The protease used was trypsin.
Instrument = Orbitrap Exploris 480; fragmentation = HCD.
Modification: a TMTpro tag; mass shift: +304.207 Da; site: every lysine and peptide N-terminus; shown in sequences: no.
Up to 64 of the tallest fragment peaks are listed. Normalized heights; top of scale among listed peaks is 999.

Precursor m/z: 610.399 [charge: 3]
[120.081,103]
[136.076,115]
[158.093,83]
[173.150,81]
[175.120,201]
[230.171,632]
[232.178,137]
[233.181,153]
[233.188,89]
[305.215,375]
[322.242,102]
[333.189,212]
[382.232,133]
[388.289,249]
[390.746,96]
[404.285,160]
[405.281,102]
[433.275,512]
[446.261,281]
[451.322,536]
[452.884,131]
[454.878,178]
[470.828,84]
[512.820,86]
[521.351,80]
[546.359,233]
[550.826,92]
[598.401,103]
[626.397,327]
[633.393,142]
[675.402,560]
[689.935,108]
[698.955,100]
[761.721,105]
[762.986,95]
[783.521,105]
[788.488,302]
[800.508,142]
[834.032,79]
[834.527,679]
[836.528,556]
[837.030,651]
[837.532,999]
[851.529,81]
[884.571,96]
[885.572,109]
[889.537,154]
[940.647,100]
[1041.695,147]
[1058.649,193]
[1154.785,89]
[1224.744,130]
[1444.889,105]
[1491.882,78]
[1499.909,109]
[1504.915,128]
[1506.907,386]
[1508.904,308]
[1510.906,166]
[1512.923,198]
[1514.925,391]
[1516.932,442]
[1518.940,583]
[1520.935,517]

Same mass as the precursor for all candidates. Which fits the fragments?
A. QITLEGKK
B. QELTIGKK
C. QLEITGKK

QLEITGKK, choice C. In terms of matched b and y ions, the counts are 8 for A, 9 for B and 13 for C.

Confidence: firm
What each peak is:
mz,ion
451.322,y1
940.647,y3
470.828,y3++
1041.695,y4
521.351,y4++
1154.785,y5
698.955,y7++
433.275,b1
546.359,b2
675.402,b3
788.488,b4
889.537,b5
689.935,b7++
405.281,a1
305.215,cleaved tag